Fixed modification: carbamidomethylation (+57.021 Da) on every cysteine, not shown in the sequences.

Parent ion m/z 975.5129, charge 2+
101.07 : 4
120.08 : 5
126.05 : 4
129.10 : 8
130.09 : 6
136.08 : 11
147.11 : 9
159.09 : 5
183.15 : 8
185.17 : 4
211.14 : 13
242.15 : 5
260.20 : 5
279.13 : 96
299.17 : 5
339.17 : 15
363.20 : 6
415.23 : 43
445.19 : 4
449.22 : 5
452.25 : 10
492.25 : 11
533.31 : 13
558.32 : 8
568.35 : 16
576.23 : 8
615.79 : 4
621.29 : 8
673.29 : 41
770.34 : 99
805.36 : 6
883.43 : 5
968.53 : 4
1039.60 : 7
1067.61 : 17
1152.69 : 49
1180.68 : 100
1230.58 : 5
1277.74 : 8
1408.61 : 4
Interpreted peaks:
mz,ion
576.23,y5
673.29,y6 +P
770.34,y7 +P
883.43,y8 +L
968.53,b9
1067.61,b10 +V
1180.68,b11 +L
1277.74,b12 +P
1039.60,a10
1152.69,a11
183.15,LP-CO internal
211.14,LP internal
363.20,PPPA internal
492.25,PPPAE internal
621.29,PPPAEE internal
101.07,immonium Q
136.08,immonium Y
Interpretation: GPVRAPQVYVLPPPAEEM 90%
PTMs: none | Bond coverage: 5 of 17 | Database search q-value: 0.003 | Measured neutral mass: 1949.011 Da | Termini: one end was not made by the enzyme

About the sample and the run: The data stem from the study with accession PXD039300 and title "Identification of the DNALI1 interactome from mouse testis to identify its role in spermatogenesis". In terms of species, the sample is from Mus musculus. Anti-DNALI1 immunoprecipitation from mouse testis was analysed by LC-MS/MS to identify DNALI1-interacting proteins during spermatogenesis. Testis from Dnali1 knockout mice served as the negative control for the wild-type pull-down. Recorded for this sample: material: testis; genotype: wild type; treatment: anti-DNALI1 immunoprecipitation; extract: anti-DNALI1 immunoprecipitate; method: Orbitrap Fusion HCD DDA. The proteins were cleaved with trypsin. Fragment m/z values are singly charged equivalents where a charge could be assigned, and as recorded otherwise.